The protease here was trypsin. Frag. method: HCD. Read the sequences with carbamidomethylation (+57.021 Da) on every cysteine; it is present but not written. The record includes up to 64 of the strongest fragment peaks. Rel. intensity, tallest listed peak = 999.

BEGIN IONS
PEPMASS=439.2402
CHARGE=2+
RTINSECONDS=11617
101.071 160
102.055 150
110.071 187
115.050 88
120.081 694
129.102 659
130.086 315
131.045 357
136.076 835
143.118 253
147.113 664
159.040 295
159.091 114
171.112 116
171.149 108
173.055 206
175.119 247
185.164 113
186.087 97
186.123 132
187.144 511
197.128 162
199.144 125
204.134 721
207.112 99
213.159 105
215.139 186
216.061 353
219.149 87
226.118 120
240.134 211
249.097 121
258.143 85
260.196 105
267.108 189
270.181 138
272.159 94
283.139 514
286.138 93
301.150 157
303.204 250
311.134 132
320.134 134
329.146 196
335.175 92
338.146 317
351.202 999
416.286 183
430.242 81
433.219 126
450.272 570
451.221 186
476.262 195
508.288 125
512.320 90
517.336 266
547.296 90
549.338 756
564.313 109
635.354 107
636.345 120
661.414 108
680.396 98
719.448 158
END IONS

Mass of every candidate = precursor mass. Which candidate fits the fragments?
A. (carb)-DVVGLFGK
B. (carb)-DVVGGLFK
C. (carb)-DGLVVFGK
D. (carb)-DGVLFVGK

Which one? C, (carb)-DGLVVFGK. The b and y ions that match come to 5 for A, 3 for B, 9 for C and 7 for D.

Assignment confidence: confident
Fragment ions: 351.202 is y3, 549.338 is y5, 204.134 is y2, 120.081 is imm. F, 147.113 is y1, 129.102 is y1-H2O, 450.272 is y4, 131.045 is a1, 216.061 is b2, 130.086 is y1-NH3, 159.040 is b1, 143.118 is GL-CO internal, 329.146 is b3, 719.448 is y7, 301.150 is a3, 270.181 is GLV internal, 186.123 is y2-H2O, 311.134 is b3-H2O, 199.144 is VV internal, 171.112 is GL internal, 185.164 is LV-CO internal, 171.149 is VV-CO internal, 213.159 is LV internal